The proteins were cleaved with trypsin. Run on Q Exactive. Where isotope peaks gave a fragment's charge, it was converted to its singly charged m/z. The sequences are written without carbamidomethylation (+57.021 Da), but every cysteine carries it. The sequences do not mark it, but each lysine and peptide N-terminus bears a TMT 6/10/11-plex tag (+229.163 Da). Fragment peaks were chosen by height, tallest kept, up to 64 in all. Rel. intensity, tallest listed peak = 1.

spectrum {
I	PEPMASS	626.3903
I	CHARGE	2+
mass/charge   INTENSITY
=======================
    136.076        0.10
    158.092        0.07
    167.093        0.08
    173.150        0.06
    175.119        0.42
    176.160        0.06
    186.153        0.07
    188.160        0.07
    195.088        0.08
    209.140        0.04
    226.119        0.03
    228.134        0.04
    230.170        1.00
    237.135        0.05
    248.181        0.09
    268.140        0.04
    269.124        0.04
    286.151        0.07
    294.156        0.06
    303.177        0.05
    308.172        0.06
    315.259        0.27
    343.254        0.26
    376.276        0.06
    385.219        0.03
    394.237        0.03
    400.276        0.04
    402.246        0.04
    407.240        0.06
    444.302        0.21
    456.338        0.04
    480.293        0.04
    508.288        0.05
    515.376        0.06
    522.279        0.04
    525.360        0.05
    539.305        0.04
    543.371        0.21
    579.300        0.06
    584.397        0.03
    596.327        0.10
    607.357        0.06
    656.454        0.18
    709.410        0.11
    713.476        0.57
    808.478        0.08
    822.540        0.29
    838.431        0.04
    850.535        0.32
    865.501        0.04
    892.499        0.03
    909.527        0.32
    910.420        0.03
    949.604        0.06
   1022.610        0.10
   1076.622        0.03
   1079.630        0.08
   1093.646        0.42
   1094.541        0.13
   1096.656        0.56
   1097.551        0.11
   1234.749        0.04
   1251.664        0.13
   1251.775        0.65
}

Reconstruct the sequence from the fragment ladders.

Precursor at m/z 626.3903 and 2+, hence neutral mass 1250.766 Da.

y-ion ladder, read starting at the C-terminus, from H2O plus a proton (19.018):
y1 175.119: +156.101 = R
y2 303.177: +128.058 = Q
y3 402.246: +99.069 = V
y4 539.305: +137.059 = H
y5 596.327: +57.022 = G
y6 709.410: +113.083 = L/I
y7 808.478: +99.068 = V
y8 909.527: +101.049 = T
Gap between the last y ion and the whole peptide (MH+): 342.25 = L/I with the terminal +229.16

b ladder, read from the N-terminal end, beginning with a proton (1.007):
b1 343.254: +342.247 = L/I with the terminal +229.16
b2 444.302: +101.048 = T
b3 543.371: +99.069 = V
b4 656.454: +113.083 = L/I
b5 713.476: +57.022 = G
b6 850.535: +137.059 = H
b7 949.604: +99.069 = V
Whole peptide (MH+, less water) minus the last b ion: 284.16 = possibly Q + R (order not shown)

It matches ITVLGHVQR, which is 1250.766 Da by calculation. The masses do not tell L from I, so that choice is not read from the ladders.

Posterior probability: 99%
Assignments: 230.170: intact tag; 1251.775: precursor; 713.476: b5; 175.119: y1; 909.527: y8; 850.535: b6; 822.540: a6; 315.259: a1; 343.254: b1; 543.371: b3; 444.302: b2; 656.454: b4; 709.410: y6; 596.327: y5; 195.088: internal GH; 167.093: internal GH-CO; 808.478: y7; 158.092: y1-NH3; 286.151: y2-NH3; 308.172: internal LGH; 949.604: b7; 407.240: internal VLGH; 515.376: a3; 579.300: y5-NH3; 294.156: internal GHV; 237.135: internal HV; 303.177: y2; 525.360: b3-H2O; 228.134: internal VQ; 522.279: y4-NH3; 539.305: y4; 402.246: y3; 209.140: internal HV-CO; 892.499: y8-NH3; 385.219: y3-NH3